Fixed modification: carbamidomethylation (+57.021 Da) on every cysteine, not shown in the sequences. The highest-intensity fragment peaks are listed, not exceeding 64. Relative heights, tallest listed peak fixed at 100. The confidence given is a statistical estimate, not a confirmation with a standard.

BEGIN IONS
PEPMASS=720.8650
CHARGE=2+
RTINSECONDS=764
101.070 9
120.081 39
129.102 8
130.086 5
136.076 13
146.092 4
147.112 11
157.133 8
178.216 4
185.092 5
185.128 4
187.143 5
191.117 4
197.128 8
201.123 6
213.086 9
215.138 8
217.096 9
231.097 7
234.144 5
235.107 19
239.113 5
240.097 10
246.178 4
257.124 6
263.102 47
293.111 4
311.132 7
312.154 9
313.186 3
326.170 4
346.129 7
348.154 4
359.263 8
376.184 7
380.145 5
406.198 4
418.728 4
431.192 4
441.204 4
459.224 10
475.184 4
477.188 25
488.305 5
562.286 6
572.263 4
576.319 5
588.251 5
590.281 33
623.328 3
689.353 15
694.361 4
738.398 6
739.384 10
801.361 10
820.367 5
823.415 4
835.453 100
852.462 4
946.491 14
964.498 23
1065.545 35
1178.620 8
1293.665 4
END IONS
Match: FDLTEPSYELVK - high
Elemental formula: C67H101N13O22
Precursor error: -2.1 ppm
Matched intensity: 68%
Bonds covered: 10 of 11
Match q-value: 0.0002
Measured neutral mass: 1439.715 Da
Residues the ladder does not order: S7-Y8
Ion assignments: 835.453 y7, 263.102 b2, 120.081 F immonium, 1065.545 y9, 590.281 int. PSYEL, 964.498 y8, 235.107 a2, 946.491 y8-H2O, 136.076 Y immonium, 147.112 y1, 459.224 b4-H2O, 213.086 int. TE-H2O, 129.102 y1-H2O, 197.128 int. LT-H2O, 1178.620 y10, 215.138 int. LT, 359.263 y3, 376.184 b3, 231.097 int. TE, 738.398 y6, 380.145 int. SYE, 187.143 int. LT-CO, 488.305 y4, 185.092 int. PS, 130.086 y1-NH3, 293.111 int. YE, 246.178 y2, 1293.665 y11, 406.198 int. YEL, 348.154 int. PSY

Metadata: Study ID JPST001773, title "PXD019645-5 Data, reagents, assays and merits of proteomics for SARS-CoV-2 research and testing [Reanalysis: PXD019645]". The digestion used trypsin. Spectra from Orbitrap Fusion Lumos.